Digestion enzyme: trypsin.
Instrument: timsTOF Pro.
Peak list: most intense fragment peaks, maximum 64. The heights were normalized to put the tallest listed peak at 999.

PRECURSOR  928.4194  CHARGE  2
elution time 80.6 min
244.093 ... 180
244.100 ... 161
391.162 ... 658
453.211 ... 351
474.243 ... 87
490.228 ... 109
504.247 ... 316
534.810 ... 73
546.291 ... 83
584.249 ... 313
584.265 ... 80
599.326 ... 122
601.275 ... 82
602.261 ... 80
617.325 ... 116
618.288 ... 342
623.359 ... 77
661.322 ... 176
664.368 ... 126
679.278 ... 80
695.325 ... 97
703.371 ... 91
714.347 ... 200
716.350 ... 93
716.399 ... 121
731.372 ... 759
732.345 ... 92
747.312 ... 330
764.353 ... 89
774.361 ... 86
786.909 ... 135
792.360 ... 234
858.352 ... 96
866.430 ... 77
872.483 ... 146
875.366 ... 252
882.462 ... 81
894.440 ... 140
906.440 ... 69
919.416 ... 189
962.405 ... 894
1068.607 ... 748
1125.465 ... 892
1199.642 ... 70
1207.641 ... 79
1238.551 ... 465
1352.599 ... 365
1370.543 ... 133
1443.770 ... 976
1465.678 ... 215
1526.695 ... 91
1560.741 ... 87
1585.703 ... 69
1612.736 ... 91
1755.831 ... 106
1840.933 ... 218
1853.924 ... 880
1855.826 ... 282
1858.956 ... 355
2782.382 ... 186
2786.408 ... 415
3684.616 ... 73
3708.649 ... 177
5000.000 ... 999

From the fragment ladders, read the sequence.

A precursor at m/z 928.4194 with charge 2+ means a neutral mass of 1854.824 Da.

y-ion ladder, read starting at the C-terminus, from H2O plus a proton (19.018):
y? 453.211: +434.193 = a gap (residues unknown)
y? 584.249: +131.038 = M
y? 747.312: +163.063 = Y
y? 875.366: +128.054 = Q
y? 962.405: +87.039 = S
y? 1125.465: +163.060 = Y
y? 1238.551: +113.086 = L/I
y? 1352.599: +114.048 = N
y? 1465.678: +113.079 = L/I
y? 1612.736: +147.058 = F
The last y ion falls 243.10 short of MH+, which corresponds to possibly D + Q, or E + N, or G + W

b fragments, read from the N-terminus, starting with one proton (1.007):
b2 244.093: +243.086 = possibly D + Q, or E + N, or G + W
b3 391.162: +147.069 = F
b4 504.247: +113.085 = L/I
b5 618.288: +114.041 = N
b6 731.372: +113.084 = L/I
b7 894.440: +163.068 = Y

The steps fix <243.086>FLNLYSQYM<434.193>, where a mass stands for residues that they leave open. Read L as L or I.

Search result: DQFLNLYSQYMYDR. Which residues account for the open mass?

243.086 = DQ (calculated 243.086)
434.193 = YDR (calculated 434.191)
The whole peptide comes to 1854.825 Da, against 1854.824 measured.

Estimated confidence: 99%
Labelled peaks: {"y3": 453.211, "y4": 584.249, "y5": 747.312, "y6": 875.366, "y7": 962.405, "y8": 1125.465, "y9": 1238.551, "y10": 1352.599, "y11": 1465.678, "y12": 1612.736, "b2": 244.093, "b3": 391.162, "b4": 504.247, "b5": 618.288, "b6": 731.372, "b7": 894.440, "y6-NH3": 858.352, "b6-NH3": 714.347, "precursor-H2O 2+": 919.416, "precursor": 1855.826}